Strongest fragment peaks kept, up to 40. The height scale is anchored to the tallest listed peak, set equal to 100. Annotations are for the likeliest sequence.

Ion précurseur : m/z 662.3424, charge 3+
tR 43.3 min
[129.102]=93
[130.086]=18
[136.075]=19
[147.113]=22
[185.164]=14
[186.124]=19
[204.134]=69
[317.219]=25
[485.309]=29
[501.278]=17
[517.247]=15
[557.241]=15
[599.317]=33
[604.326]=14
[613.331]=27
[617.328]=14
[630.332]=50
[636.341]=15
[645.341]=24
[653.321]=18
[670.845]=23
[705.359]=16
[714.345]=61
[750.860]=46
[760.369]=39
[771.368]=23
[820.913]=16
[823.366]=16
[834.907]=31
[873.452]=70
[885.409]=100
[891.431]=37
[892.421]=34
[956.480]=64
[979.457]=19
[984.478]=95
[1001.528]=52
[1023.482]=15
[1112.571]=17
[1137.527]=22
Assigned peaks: 147.113: y1 | 204.134: y2 | 317.219: y3 | 485.309: y5 | 645.341: y6 | 760.369: y7 | 873.452: y8 | 501.278: y9++ | 636.341: y12++ | 599.317: b5 | 714.345: b6 | 771.368: b7 | 885.409: b8 | 984.478: b9 | 1112.571: b10 | 613.331: b11++ | 670.845: b12++ | 750.860: b13++ | 834.907: b15++ | 129.102: y1-H2O | 130.086: y1-NH3 | 186.124: y2-H2O | 604.326: b11-H2O++ | 185.164: a2 | 956.480: a9 | 517.247: KLDC(+57.02) internal
Rank 1: VIRDDN(+0.98)GNVKLDC(+57.02)PAIGK
How sure: firm, 99%
Modifications: deamidation on N6 and carbamidomethylation on C13 | Theoretical neutral mass: 1984.0048 Da | Error: +0.3 ppm | Explained intensity: 74% | Bonds covered: 12 of 17 | Observed mass: 1984.005 Da

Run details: Derived from Lathyrus oleraceus. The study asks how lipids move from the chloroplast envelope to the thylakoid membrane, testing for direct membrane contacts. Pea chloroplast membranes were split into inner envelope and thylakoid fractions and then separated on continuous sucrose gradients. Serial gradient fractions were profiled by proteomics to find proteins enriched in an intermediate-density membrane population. Experimental condition: material: chloroplast membrane fraction; extract: sucrose gradient membrane fraction, in-gel tryptic digest. Enzymatic digestion was performed using trypsin. The measurements were made on Orbitrap Eclipse.